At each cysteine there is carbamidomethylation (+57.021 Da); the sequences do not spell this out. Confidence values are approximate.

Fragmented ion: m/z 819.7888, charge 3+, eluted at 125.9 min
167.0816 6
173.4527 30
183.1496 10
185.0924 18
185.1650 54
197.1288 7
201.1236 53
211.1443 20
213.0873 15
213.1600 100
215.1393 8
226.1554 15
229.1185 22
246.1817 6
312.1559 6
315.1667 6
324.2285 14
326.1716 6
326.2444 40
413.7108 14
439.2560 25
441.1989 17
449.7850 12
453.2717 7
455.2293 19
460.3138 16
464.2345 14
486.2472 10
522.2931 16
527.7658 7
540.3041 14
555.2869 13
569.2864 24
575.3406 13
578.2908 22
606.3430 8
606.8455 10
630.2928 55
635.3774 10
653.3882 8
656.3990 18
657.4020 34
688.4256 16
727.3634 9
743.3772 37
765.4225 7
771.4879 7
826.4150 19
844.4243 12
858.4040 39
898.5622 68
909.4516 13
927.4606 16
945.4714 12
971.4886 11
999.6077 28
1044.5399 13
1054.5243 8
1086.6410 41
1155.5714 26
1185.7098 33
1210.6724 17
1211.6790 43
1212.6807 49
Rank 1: DIPKN(+0.98)GTMITTVVSTPLLDTIVK
How sure: fairly high
Modifications: deamidation on N5; Chemical formula: C109H189N25O36S; Theoretical neutral mass: 2456.3448 Da; Backbone bonds with an ion: 13 of 22; From protein: Phosphoglucomutase/phosphomannomutase, alpha/beta/alpha domain II (pgm, D5RAG9); Organism: Fusobacterium nucleatum
Assignments:
m/z 201.12: a2
m/z 229.12: b2
m/z 246.18: y2
m/z 324.23: int PLL
m/z 326.17: b3
m/z 439.26: int PLLD
m/z 449.79: y8++
m/z 460.31: y4
m/z 486.25: b9++
m/z 527.77: b10-H2O++
m/z 540.30: int PLLDT
m/z 575.34: y5
m/z 578.29: b11-H2O++
m/z 630.29: int PKN(+0.98)GTM
m/z 653.39: int PLLDTI
m/z 688.43: y6
m/z 727.36: b7
m/z 858.40: b8
m/z 898.56: y8
m/z 971.49: b9
m/z 999.61: y9
m/z 1054.52: b10-H2O
m/z 1086.64: y10
m/z 1155.57: b11-H2O
m/z 1185.71: y11

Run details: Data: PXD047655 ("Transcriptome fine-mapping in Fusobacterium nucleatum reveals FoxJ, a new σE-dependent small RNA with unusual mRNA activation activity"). Species: Fusobacterium nucleatum subsp. nucleatum ATCC 23726. Conditions of this sample: strain: ATCC 23726; material: cells; genome: NZ_CP028109.1. Cleavage enzyme: trypsin. Which instrument and fragmentation? Orbitrap Fusion and HCD.